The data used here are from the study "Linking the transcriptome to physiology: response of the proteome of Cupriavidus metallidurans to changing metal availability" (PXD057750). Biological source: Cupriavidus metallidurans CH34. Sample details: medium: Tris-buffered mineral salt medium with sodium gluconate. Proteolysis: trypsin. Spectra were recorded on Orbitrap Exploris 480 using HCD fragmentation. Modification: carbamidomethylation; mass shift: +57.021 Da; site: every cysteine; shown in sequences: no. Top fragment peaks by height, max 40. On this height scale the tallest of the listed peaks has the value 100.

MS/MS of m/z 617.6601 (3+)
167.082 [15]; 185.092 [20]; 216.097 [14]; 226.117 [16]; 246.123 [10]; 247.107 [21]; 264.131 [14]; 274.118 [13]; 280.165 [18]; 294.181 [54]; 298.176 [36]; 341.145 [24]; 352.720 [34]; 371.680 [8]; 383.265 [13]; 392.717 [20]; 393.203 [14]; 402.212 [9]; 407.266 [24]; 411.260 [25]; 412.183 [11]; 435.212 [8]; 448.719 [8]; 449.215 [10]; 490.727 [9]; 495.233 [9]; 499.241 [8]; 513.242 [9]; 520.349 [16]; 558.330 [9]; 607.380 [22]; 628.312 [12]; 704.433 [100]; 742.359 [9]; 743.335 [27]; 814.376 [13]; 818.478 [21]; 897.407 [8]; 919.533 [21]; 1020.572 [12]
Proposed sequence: QYKPQDATTNPSLIFK
Conf.: 99%
Other candidates: none
Modifications: none | Elemental formula: C84H131N21O26 | Monoisotopic mass: 1849.9574 Da | Mass error: +0.6 ppm | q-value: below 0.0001 | Protein match: Transaldolase (tal, Q1LLK8) | Residues: 25-40
Peak labels: y2 294.18 | y3 407.27 | y4 520.35 | y5 607.38 | y6 704.43 | y6^2+ 352.72 | y7 818.48 | y8 919.53 | y9 1020.57 | b2-18 274.12 | b3-18 402.21 | b5-17 628.31 | b6-18 742.36 | b6-17 743.34 | b6-18^2+ 371.68 | b7-17 814.38 | a2 264.13 | int PS-18 167.08 | int PS 185.09 | int TN 216.10 | int PQ 226.12 | int PSL-18 280.17 | int PSL 298.18 | int PQD 341.15 | int PSLI 411.26 | int PQDA 412.18 | int PSLIF 558.33